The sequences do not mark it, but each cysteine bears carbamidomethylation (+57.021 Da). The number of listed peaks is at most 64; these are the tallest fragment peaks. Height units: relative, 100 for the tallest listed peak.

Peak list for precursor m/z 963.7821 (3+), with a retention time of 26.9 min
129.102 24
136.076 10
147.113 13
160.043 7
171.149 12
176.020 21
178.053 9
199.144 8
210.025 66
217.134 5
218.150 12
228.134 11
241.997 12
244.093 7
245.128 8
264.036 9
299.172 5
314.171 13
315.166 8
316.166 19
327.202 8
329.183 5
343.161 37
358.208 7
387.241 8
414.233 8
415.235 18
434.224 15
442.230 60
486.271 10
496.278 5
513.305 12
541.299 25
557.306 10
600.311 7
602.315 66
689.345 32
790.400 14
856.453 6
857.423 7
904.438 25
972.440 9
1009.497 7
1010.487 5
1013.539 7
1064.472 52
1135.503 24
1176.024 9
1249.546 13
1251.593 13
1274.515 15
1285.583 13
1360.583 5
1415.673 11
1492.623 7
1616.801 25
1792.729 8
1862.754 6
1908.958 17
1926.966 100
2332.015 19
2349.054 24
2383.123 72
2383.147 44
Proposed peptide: VVDAGVPFAVAAGNEDQNACNTSPASEAK [very high]
Modified residues: only the fixed ones; Elemental formula: C120H189N35O46S; Mass error: -0.1 ppm; Matched intensity: 53%; Bond coverage: 17 of 28; Source protein: Peptidase S8 and S53 subtilisin kexin sedolisin, putative (ACA1_222700, L8GS49); Species: Acanthamoeba castellanii; Precursor neutral mass: 2888.324 Da
What each peak is: y1-H2O 129.102, y1 147.113, a2 171.149, b2 199.144, y2 218.150, int(AGV) 228.134, int(DAG) 244.093, int(VAAG) 299.172, b3 314.171, int(PFA) 316.166, y3-H2O 329.183, int(VDAG) 343.161, a5 414.233, int(VPFA) 415.235, y4 434.224, b5 442.230, int(PFAVA) 486.271, a6 513.305, b6 541.299, int(PFAVAA) 557.306, y6 602.315, y7 689.345, y8 790.400, b9 856.453, y9 904.438, y10 1064.472, y11 1135.503, y12 1249.546, y13-NH3 1360.583, y14 1492.623, y17 1792.729, y23-NH3 2332.015, y23 2349.054

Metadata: The material is from Acanthamoeba castellanii str. Neff. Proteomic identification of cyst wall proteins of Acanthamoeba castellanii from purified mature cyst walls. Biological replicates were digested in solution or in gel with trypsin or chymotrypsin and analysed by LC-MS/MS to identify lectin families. Sample details: strain: Neff; material: purified mature cyst walls. The peptides come from proteins digested with trypsin.